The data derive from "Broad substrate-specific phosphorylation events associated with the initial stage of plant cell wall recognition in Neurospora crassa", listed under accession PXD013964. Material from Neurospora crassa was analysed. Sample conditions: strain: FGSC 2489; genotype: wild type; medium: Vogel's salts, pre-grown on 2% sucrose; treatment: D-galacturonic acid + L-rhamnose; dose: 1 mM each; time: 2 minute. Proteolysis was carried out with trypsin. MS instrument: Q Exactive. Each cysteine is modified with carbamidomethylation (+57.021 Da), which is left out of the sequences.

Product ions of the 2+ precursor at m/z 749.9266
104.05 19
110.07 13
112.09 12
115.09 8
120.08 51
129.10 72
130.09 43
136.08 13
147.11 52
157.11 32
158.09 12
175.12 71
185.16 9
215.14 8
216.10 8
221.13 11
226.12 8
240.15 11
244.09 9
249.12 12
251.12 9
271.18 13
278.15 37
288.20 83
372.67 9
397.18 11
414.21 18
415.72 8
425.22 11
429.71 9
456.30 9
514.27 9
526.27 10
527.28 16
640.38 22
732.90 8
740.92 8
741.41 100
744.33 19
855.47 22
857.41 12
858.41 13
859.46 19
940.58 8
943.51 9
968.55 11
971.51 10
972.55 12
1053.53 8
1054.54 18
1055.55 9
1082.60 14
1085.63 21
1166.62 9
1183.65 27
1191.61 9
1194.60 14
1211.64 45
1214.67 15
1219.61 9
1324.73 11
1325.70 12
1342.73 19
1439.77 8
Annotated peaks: 175.12 (y1); 288.20 (y2); 859.46 (y7); 972.55 (y8); 1085.63 (y9); 1214.67 (y10); 1342.73 (y11); 414.21 (b3); 640.38 (b5); 855.47 (b7); 968.55 (b8); 1082.60 (b9); 1211.64 (b10); 1324.73 (b11); 157.11 (y1-H2O); 158.09 (y1-NH3); 271.18 (y2-NH3); 1325.70 (y11-NH3); 397.18 (b3-NH3); 1194.60 (b10-NH3); 1183.65 (a10); 740.92 (prec-H2O^2+); 741.41 (prec-NH3^2+); 216.10 (int SQ); 244.09 (int NE); 112.09 (immonium R-NH3)
Candidates, best first:
#1 RQELISQLNEIR - high
Mods: none | Formula: C63H111N21O21 | Error: +8.2 ppm | Backbone bonds with an ion: 10 of 11 | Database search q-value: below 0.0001 | From protein: Nuclear segregation protein (NCU05304, Q7S8Z6) | Position in protein: 69-80 | Organism: Neurospora crassa